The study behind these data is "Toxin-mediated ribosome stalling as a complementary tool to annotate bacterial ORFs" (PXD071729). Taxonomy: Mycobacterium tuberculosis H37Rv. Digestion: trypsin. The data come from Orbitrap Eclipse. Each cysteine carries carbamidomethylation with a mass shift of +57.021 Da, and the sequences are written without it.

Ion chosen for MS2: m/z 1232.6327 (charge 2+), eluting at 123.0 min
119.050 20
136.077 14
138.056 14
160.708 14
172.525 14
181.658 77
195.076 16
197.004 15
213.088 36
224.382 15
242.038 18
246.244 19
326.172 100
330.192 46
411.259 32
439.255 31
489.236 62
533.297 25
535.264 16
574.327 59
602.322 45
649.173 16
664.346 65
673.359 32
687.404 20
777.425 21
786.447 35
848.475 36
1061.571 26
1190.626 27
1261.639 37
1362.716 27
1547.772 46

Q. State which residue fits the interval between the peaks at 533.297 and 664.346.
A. The spacing comes out at 131.049. That corresponds to methionine (M), residue mass 131.040.

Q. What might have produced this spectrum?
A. LPDIYIAMGQTAENVAIMTGISR (confidence 0.99)

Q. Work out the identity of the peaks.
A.
imm(Y) 136.077
internal-PD 213.088
b3 326.172
a4 411.259
b4 439.255
internal-PDIY 489.236
y5 533.297
a5 574.327
b5 602.322
y6 664.346
internal-PDIYIA 673.359
y7 777.425
b7 786.447
y8 848.475
y10 1061.571
y11 1190.626
y12 1261.639
y13 1362.716
y15 1547.772

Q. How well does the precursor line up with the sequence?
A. The m/z should be 1232.6324 in theory, so the error is +0.3 ppm.